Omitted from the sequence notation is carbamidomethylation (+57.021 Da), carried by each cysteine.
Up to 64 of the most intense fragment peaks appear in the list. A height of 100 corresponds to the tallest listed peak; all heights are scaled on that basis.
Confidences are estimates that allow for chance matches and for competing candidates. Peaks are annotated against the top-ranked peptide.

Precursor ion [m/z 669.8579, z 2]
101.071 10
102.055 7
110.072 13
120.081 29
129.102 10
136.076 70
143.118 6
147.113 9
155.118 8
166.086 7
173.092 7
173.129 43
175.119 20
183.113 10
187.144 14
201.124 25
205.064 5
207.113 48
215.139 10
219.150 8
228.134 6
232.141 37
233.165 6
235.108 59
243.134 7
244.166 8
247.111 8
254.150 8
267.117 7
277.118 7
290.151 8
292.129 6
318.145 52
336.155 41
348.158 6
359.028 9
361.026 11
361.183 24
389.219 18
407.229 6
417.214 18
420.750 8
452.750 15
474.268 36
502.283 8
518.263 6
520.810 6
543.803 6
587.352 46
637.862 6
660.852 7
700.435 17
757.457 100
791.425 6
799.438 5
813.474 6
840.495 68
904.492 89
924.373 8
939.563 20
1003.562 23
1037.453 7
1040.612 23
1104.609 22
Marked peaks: 757.457 -> y7, 904.492 -> y8, 136.076 -> immonium Y, 840.495 -> y8-CH4SO, 235.108 -> b2, 318.145 -> b3-H2O, 207.113 -> a2, 587.352 -> y5, 173.129 -> internal-TV-CO, 336.155 -> b3, 232.141 -> y2, 474.268 -> y4, 201.124 -> internal-TV, 361.183 -> y3, 1003.562 -> y9, 1040.612 -> y10-CH4SO, 1104.609 -> y10, 939.563 -> y9-CH4SO, 175.119 -> y1, 417.214 -> b4-H2O, 700.435 -> y6, 452.750 -> y8^2, 215.139 -> internal-LE-CO, 183.113 -> internal-TV-H2O, 420.750 -> y8-CH4SO^2, 247.111 -> internal-VM[+15.9949], 502.283 -> y9^2, 173.092 -> internal-AT, 660.852 -> precursor-H2O^2, 243.134 -> internal-LE, 102.055 -> immonium E, 637.862 -> precursor-CH4SO^2, 543.803 -> y10-H2O^2, 348.158 -> internal-TVM[+15.9949], 518.263 -> b5-CH4SO, 205.064 -> internal-M[+15.9949]G
Top hit: YATVM[+15.9949]GLLLEGR
Match confidence: 99%
Modifications: oxidation on M5 | Calculated monoisotopic mass: 1337.7013 Da | Share of listed intensity explained: 80% | Backbone bonds with an ion: 10 of 11 | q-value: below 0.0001 | Organism: Cupriavidus necator

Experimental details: The sample was prepared from Cupriavidus necator H16. Experimental condition: strain: H16 (DSM 428); genome: GCA_000009285.2; material: whole cells; setting: chemostat steady state; medium: minimal medium, ammonium limitation (fructose carbon source); dilution rate: 0.25 per hour. Proteolysis was carried out with trypsin. Fragment spectra were generated by HCD and measured on Q Exactive HF.